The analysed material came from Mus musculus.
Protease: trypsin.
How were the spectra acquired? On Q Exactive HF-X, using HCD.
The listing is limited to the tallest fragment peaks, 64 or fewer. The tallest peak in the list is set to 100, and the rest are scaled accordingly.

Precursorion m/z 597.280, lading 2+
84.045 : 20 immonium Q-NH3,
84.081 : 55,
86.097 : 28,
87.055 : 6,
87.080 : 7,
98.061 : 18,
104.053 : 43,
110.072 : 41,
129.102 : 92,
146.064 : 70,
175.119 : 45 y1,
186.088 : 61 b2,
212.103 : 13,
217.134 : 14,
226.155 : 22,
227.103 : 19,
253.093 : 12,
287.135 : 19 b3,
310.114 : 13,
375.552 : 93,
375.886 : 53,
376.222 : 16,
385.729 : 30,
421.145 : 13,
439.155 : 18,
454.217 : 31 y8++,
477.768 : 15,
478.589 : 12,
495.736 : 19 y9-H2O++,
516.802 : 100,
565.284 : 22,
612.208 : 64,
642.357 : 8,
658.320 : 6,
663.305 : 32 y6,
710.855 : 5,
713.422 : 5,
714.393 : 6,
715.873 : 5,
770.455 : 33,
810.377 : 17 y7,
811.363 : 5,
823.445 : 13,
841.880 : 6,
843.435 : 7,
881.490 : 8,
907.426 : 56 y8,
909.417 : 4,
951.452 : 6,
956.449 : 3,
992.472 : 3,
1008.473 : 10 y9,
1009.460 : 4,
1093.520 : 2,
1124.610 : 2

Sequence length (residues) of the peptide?
11 residues.

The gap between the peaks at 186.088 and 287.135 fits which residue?
The peaks are 101.047 apart, matching threonine (T) with residue mass 101.048.

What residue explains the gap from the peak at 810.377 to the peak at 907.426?
The separation is 97.049, consistent with proline (P) at residue mass 97.053.

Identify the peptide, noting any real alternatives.
GQTPFTGSQDR
Confidence: 0.99
Runners-up: n/a

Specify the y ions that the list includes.
y1, y6, y7, y8 and y9.

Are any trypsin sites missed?
Missed sites: 0.

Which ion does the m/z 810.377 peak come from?
The identity of the m/z 810.377 peak is y7: the last 7 residues (FTGSQDR), charge 1+.